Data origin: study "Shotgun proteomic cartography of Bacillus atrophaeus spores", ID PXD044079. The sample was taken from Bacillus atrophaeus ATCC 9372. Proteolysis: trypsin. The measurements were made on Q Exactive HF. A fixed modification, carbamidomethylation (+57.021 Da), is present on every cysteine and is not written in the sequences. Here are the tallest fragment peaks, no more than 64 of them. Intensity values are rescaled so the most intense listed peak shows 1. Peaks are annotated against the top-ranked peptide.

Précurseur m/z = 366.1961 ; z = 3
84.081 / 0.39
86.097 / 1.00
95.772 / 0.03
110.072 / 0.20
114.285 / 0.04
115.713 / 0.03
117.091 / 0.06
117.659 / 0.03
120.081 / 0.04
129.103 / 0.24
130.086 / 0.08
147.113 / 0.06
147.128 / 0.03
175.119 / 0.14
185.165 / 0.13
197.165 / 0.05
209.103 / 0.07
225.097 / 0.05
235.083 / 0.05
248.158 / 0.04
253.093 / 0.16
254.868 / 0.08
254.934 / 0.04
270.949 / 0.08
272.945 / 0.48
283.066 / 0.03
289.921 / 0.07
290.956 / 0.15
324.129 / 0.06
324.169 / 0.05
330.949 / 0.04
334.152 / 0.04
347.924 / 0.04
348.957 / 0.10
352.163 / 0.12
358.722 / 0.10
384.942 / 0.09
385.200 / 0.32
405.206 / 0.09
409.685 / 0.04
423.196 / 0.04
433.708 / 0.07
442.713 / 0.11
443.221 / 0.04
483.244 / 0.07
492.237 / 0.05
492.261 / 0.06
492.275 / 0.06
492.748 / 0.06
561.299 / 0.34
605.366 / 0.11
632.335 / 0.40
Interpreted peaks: L/I immonium at 86.10, H immonium at 110.07, y1 at 175.12, a2 at 185.17, int. HA at 209.10, int. DH-CO at 225.10, int. DH at 253.09, int. DHA at 324.13, int. VDH at 352.16, y7++ at 385.20, y3 at 405.21, int. VDHA at 423.20, y8-H2O++ at 433.71, y8++ at 442.71, y9-H2O++ at 483.24, y5 at 561.30, y6 at 632.34
Match: IVDHAGVTER - 99%
Formula: C46H77N15O16
Calculated monoisotopic mass: 1095.5673 Da
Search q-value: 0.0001
Species: Bacillus atrophaeus
Observed mass: 1095.566 Da